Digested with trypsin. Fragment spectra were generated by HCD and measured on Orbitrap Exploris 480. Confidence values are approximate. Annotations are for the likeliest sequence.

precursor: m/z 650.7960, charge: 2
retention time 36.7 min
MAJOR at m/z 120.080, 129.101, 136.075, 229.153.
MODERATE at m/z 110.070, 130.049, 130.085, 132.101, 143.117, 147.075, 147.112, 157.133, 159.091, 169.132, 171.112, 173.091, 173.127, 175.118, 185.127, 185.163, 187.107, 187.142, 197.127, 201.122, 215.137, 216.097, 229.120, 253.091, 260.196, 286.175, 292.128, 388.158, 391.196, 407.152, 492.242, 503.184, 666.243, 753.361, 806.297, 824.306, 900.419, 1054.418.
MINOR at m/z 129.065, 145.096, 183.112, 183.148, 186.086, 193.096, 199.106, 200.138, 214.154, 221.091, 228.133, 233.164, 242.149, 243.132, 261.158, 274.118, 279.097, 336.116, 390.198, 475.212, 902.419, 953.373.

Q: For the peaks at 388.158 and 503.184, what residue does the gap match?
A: The step is 115.026; aspartate (D) has residue mass 115.027 and matches it.

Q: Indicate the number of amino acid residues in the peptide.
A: 11 residues.

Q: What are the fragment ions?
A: 110.070 [imm. H], 120.080 [imm. F], 132.101 [y1], 136.075 [imm. Y], 171.112 [int(TP-CO)], 193.096 [int(YG-CO)], 199.106 [int(TP)], 221.091 [int(YG)], 229.153 [y2], 253.091 [int(HD)], 279.097 [int(DY)], 336.116 [int(DYG)], 388.158 [b3], 503.184 [b4], 666.243 [b5], 806.297 [b7-H2O], 824.306 [b7], 953.373 [b8-H2O], 1054.418 [b9-H2O]

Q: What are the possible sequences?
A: SYHDYGTFTPL [confident]

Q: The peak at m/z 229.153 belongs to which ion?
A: For m/z 229.153, the assignment is y2: the last 2 residues (PL), charge 1+.